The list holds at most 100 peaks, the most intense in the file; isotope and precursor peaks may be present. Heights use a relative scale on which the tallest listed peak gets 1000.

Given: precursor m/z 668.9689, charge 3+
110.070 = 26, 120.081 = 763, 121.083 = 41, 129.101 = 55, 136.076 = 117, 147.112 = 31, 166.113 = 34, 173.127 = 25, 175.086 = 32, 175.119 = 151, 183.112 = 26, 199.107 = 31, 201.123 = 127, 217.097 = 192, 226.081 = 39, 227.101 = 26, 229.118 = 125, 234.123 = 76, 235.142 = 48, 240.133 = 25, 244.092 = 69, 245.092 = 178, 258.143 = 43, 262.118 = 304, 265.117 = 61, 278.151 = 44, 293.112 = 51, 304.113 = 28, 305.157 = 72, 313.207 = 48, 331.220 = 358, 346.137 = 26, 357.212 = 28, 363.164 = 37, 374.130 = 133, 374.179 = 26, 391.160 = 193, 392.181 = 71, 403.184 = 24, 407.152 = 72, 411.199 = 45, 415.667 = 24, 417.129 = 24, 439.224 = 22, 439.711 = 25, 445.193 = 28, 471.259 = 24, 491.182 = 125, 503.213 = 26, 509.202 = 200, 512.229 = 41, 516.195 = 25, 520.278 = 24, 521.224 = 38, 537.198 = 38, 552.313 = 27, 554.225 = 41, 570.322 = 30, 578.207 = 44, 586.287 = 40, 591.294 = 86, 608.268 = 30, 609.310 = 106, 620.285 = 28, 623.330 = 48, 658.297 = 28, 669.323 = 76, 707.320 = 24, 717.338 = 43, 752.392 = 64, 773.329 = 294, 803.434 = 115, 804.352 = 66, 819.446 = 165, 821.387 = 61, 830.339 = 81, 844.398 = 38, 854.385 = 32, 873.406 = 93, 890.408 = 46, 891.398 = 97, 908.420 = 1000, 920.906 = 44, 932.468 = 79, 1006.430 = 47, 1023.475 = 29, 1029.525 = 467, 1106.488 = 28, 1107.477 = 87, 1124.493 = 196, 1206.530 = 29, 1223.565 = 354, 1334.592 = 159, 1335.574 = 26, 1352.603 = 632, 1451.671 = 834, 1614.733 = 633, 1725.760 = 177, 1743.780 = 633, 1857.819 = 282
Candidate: FNEYVEVTDSPDYDRR (0.99)
Modified residues: none | Theoretical neutral mass: 2003.8861 Da | Mass error: -0.6 ppm | Cleavages seen: 13 of 15 | Order not fixed by the main ion series: P11-D12, Y13-D14
Matched peaks:
* 175.119 = y1
* 331.220 = y2
* 166.113 = y2 2+
* 609.310 = y4
* 305.157 = y4 2+
* 821.387 = y6
* 411.199 = y6 2+
* 908.420 = y7
* 512.229 = y8 2+
* 1124.493 = y9
* 1223.565 = y10
* 1352.603 = y11
* 1451.671 = y12
* 1614.733 = y13
* 1743.780 = y14
* 1857.819 = y15
* 262.118 = b2
* 391.160 = b3
* 554.225 = b4
* 313.207 = y2-H2O
* 591.294 = y4-H2O
* 890.408 = y7-H2O
* 891.398 = y7-NH3
* 1006.430 = y8-NH3
* 1106.488 = y9-H2O
* 1107.477 = y9-NH3
* 1206.530 = y10-NH3
* 1334.592 = y11-H2O
* 1335.574 = y11-NH3
* 717.338 = y12-H2O 2+
* 1725.760 = y14-H2O
* 920.906 = y15-NH3 2+
* 245.092 = b2-NH3
* 374.130 = b3-NH3
* 537.198 = b4-NH3
* 234.123 = a2
* 363.164 = a3
* 173.127 = VT-CO internal
* 183.112 = VT-H2O internal
* 201.123 = VT internal
* 226.081 = NE-H2O internal
* 229.118 = VE internal
* 244.092 = NE internal
* 265.117 = EY-CO internal
* 293.112 = EY internal
* 304.113 = TDS internal
* 392.181 = EYV internal
* 403.184 = VTDS internal
* 445.193 = EVTD internal
* 521.224 = EYVE internal
* 120.081 = F immonium
* 136.076 = Y immonium
* 121.083 = F immonium M+1

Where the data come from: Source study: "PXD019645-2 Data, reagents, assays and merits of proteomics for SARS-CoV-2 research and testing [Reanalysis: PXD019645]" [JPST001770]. Enzyme: trypsin. Measured on Orbitrap Fusion Lumos.